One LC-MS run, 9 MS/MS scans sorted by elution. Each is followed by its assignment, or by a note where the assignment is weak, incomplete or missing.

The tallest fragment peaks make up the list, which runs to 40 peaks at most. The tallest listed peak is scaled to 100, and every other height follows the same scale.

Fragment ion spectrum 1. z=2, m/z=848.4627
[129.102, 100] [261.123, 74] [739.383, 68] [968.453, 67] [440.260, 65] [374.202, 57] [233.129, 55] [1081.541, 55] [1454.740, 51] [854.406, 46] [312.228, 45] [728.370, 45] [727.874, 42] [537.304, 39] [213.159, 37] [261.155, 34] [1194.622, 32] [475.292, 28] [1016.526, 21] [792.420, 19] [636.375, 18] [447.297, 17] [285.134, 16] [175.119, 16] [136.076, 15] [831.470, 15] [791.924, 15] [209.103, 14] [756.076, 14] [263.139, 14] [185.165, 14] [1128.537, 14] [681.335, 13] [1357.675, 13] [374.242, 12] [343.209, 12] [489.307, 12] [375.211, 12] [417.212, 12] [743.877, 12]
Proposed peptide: unidentified

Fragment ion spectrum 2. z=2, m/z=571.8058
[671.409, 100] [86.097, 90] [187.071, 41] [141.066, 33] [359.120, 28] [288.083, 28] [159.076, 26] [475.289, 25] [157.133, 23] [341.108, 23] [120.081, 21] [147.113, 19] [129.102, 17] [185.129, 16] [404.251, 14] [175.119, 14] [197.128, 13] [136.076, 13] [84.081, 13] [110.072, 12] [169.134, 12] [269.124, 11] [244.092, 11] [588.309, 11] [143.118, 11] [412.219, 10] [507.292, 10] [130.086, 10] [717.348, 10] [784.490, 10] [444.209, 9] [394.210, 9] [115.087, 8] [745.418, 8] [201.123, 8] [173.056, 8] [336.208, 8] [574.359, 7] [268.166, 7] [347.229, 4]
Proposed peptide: unidentified

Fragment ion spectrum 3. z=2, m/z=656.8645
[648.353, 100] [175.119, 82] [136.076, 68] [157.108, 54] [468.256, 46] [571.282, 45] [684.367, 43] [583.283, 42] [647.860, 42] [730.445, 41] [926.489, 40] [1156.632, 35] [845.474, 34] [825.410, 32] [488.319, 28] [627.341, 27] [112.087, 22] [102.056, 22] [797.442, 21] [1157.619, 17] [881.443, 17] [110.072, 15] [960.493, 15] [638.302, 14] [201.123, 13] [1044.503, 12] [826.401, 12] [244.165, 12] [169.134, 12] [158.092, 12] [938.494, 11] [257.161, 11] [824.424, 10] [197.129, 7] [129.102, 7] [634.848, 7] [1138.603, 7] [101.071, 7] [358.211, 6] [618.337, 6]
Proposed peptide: none found

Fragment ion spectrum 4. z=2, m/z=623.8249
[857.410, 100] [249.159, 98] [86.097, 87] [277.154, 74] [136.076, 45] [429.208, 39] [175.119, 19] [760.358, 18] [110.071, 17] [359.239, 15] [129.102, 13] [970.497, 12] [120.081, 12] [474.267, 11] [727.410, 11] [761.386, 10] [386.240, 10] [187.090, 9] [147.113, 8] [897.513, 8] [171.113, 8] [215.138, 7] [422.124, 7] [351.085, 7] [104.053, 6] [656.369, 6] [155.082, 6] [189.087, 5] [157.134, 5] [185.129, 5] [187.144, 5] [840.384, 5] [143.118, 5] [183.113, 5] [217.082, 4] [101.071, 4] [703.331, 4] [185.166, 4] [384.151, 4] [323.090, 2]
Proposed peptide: none found

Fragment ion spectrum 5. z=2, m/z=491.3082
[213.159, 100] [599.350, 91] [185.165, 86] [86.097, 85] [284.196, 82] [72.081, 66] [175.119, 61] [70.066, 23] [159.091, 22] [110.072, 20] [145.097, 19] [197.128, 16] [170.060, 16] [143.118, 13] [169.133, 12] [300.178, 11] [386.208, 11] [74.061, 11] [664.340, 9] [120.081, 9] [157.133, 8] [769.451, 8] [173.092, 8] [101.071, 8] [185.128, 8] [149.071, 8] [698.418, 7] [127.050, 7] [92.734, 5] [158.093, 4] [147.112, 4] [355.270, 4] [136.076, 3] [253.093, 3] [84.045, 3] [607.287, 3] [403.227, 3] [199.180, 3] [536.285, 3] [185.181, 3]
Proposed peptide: none found

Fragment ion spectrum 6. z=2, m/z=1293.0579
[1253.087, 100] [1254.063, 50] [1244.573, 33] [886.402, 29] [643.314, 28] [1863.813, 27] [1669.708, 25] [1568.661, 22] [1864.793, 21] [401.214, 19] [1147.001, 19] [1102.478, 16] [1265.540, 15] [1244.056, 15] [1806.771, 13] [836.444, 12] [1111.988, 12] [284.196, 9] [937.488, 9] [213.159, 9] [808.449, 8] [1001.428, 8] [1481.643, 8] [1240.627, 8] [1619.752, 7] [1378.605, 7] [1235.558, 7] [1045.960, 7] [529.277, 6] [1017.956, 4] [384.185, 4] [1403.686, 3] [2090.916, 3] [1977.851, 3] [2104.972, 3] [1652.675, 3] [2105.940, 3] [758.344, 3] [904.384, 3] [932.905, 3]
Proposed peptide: unidentified

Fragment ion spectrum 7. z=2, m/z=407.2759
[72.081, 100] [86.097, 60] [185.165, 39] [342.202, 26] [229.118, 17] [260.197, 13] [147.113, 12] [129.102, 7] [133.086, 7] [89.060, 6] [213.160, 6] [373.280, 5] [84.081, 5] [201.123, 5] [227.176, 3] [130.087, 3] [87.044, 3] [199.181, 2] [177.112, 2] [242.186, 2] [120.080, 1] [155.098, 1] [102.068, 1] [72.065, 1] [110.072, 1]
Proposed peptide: VIDLLIK (confidence 55%)
Annotated peaks:
- 72.081: immonium V
- 86.097: immonium L/I
- 185.165: a2
- 342.202: internal-IDL
- 229.118: internal-ID
- 260.197: y2
- 147.113: y1
- 129.102: y1-H2O
- 213.160: b2
- 373.280: y3
- 84.081: immonium K-NH3
- 201.123: internal-ID-CO
- 227.176: internal-LL
- 130.087: y1-NH3
- 199.181: internal-LL-CO
- 242.186: y2-H2O

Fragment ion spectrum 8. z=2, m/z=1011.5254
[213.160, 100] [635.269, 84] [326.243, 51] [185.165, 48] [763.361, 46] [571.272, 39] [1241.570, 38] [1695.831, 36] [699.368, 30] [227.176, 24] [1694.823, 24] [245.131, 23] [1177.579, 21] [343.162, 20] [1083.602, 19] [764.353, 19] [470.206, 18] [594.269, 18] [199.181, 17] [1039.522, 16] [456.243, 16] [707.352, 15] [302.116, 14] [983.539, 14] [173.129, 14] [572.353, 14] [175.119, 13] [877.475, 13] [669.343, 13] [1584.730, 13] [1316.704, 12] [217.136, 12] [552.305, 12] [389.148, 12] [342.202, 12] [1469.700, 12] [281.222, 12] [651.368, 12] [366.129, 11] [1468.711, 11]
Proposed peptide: none found

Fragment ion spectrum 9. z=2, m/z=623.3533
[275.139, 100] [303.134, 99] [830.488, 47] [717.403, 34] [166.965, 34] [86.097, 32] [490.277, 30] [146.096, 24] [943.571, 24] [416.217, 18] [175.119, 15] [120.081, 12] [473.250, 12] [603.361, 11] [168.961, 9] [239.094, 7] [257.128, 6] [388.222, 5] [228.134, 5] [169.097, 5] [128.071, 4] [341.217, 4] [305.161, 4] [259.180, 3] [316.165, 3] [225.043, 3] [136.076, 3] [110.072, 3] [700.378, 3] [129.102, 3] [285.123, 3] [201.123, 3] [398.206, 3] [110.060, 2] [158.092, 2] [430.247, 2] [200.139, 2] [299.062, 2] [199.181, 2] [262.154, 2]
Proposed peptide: no reliable match

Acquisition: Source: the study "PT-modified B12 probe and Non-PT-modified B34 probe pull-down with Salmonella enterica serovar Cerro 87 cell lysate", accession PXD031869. Origin (species): Salmonella enterica subsp. enterica serovar Cerro. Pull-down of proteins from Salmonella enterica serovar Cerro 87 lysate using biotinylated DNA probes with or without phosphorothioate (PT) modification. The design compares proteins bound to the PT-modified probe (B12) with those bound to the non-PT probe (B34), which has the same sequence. Proteins were digested with trypsin. Spectrometer: Q Exactive.